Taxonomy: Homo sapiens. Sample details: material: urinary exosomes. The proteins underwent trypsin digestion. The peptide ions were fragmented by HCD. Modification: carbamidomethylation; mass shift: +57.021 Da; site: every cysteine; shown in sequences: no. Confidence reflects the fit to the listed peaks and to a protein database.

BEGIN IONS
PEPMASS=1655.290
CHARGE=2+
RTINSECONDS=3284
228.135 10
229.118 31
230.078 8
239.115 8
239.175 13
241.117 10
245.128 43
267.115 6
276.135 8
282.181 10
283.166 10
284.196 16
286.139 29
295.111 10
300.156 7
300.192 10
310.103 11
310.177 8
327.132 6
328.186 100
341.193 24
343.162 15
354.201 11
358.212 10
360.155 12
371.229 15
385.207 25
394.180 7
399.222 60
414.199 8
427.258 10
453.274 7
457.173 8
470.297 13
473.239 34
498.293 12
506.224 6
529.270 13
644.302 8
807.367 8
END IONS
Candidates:
* VDIVAINDPFIDLNYMVYMFQYDSTHGK selected as M+1, 85%
* anything else, 15%
Matched intensity: 58%
Source protein: Glyceraldehyde-3-phosphate dehydrogenase (GAPDH, P04406)
Stretches of unproven order: V1-I3, I6-Q21, S24-T25, H26-K28
Fragment matches: 284.196: int. IVA | 300.192: a3 | 310.177: b3-H2O | 327.132: int. NDP | 328.186: b3 | 341.193: y3 | 343.162: int. IND | 358.212: int. PFI | 360.155: int. DPF | 394.180: int. YMV | 399.222: int. DIVA | 414.199: int. AIND | 427.258: b4 | 470.297: a5 | 473.239: int. DPFI | 498.293: b5 | 506.224: int. DLNY | 529.270: y5 | 644.302: y6 | 807.367: y7